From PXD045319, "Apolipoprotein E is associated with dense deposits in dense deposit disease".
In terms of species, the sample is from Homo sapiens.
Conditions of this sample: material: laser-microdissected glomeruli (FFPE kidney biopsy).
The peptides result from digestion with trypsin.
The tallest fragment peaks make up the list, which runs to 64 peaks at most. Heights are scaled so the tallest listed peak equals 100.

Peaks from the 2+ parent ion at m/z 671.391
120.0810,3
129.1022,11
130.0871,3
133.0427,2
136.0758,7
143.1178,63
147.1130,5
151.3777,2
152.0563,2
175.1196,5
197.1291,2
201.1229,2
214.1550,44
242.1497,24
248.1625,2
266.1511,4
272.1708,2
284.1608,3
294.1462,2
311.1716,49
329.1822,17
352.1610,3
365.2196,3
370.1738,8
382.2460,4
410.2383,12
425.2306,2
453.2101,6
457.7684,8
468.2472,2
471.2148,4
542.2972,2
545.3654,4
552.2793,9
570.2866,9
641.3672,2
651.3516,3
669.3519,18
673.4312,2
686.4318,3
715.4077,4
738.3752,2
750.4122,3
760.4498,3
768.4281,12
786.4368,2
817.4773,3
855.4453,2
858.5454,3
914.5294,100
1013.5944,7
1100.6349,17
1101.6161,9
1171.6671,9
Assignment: (+57.02)-LASVPGSQTVVVK
How sure: very likely, 85%
Alternative assignments: none
Mods: carbamidomethylation on the N-terminus; Share of listed intensity explained: 80%; Bond coverage: 9 of 12; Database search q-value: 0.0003; Protein: Podocalyxin (PODXL, O00592); Taxon: Homo sapiens; Observed mass: 1340.767 Da
Fragment matches:
120.0810,3 unknown
129.1022,11 y1-H2O
130.0871,3 y1-NH3
133.0427,2 unknown
136.0758,7 unknown
143.1178,63 a1
147.1130,5 y1
151.3777,2 unknown
152.0563,2 unknown
175.1196,5 unknown
197.1291,2 VP internal
201.1229,2 TV internal
214.1550,44 a2
242.1497,24 b2
248.1625,2 unknown
266.1511,4 SVP-H2O internal
272.1708,2 unknown
284.1608,3 SVP internal
294.1462,2 unknown
311.1716,49 b3-H2O
329.1822,17 b3
352.1610,3 unknown
365.2196,3 unknown
370.1738,8 PGSQ internal
382.2460,4 unknown
410.2383,12 b4-H2O
425.2306,2 unknown
453.2101,6 unknown
457.7684,8 y9^2+
468.2472,2 unknown
471.2148,4 unknown
542.2972,2 unknown
545.3654,4 y5
552.2793,9 unknown
570.2866,9 PGSQTV internal
641.3672,2 unknown
651.3516,3 b7-H2O
669.3519,18 b7
673.4312,2 unknown
686.4318,3 unknown
715.4077,4 unknown
738.3752,2 unknown
750.4122,3 unknown
760.4498,3 y7
768.4281,12 unknown
786.4368,2 unknown
817.4773,3 y8
855.4453,2 unknown
858.5454,3 unknown
914.5294,100 y9
1013.5944,7 y10
1100.6349,17 y11
1101.6161,9 unknown
1171.6671,9 y12